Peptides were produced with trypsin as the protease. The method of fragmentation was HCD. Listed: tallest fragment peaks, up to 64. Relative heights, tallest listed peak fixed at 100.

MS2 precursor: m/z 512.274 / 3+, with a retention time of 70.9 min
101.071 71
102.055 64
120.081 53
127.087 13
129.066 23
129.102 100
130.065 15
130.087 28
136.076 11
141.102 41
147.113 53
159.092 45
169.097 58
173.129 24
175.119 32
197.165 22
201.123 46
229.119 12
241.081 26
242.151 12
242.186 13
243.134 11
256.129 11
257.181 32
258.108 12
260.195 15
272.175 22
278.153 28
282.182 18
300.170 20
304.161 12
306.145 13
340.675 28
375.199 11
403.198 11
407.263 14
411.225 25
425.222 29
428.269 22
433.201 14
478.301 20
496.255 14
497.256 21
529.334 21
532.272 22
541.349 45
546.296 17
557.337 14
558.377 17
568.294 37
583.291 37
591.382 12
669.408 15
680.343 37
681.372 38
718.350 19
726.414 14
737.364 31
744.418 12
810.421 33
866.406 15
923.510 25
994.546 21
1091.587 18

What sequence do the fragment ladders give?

The uncharged mass of the precursor at m/z 512.274 (3+) is 1533.800 Da.

y ladder from the C-terminus, baseline water + proton = 19.018:
y1 147.113: +128.095 = K
y2 278.153: +131.040 = M
y3 425.222: +147.069 = F
y4 496.255: +71.033 = A
y5 583.291: +87.036 = S
y6 680.343: +97.052 = P
y7 737.364: +57.021 = G
y8 866.406: +129.042 = E
Subtract the last y ion from the whole peptide (MH+): 668.40 = a stretch of undetermined residues

b series (read from the N-terminus; start 1.007, a proton):
b2 242.186: +241.179 = a gap (could be K + L/I, in either order)
b3 428.269: +186.083 = W
b4 541.349: +113.080 = L/I
b5 669.408: +128.059 = Q

So far the sequence reads <241.179>WLQEGPSAFMK, with masses in place of the unread parts. L is written for L/I.

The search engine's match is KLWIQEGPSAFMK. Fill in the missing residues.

Gap 241.179 -> KL (241.179)
The whole peptide comes to 1533.801 Da, against 1533.800 measured.

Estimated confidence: high
Peak annotations: 147.11 -> y1 +K, 278.15 -> y2 +M, 425.22 -> y3 +F, 496.26 -> y4 +A, 583.29 -> y5 +S, 680.34 -> y6 +P, 340.68 -> y6 2+, 737.36 -> y7 +G, 866.41 -> y8 +E, 242.19 -> b2 +KL, 428.27 -> b3 +W, 541.35 -> b4 +I, 669.41 -> b5 +Q, 129.10 -> y1-H2O, 130.09 -> y1-NH3, 256.13 -> internal PSA, 306.15 -> internal SAF, 403.20 -> internal PSAF, 101.07 -> imm. Q, 102.06 -> imm. E, 120.08 -> imm. F, 159.09 -> imm. W